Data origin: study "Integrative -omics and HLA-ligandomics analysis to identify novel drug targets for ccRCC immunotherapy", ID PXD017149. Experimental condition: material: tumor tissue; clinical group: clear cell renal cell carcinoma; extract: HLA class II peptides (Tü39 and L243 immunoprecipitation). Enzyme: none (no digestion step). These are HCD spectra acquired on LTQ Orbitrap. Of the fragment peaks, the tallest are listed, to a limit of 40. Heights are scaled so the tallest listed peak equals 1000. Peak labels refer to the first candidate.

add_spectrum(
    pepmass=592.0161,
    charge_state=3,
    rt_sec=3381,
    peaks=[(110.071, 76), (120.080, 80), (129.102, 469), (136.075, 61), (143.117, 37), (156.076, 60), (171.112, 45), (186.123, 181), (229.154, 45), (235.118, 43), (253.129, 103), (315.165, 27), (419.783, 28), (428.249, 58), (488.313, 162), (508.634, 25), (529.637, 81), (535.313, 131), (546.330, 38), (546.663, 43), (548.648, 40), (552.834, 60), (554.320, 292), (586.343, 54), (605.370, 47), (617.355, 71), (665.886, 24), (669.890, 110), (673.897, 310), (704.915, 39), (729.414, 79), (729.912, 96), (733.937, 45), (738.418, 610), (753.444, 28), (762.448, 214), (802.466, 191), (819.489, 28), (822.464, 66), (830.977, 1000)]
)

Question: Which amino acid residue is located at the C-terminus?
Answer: Histidine (H).

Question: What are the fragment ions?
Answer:
156.076 → y1 +H
253.129 → y2 +P
488.313 → y8²⁺
552.834 → y9²⁺ +E
617.355 → y10²⁺ +E
673.897 → y11²⁺ +L
738.418 → y12²⁺ +E
802.466 → y13²⁺ +K
535.313 → y13³⁺
830.977 → y14²⁺ +G
554.320 → y14³⁺
171.112 → b2 +IG
428.249 → b4 +KE
704.915 → b12²⁺
235.118 → y2-H2O
729.414 → y12-H2O²⁺
822.464 → y14-NH3²⁺
143.117 → a2
586.343 → prec-NH3³⁺
186.123 → int. GK
315.165 → int. GKE
110.071 → Imm-H
729.912 → y12-H2O²⁺ iso1

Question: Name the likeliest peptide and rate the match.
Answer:
* IGKELEELRARLLPH - 99%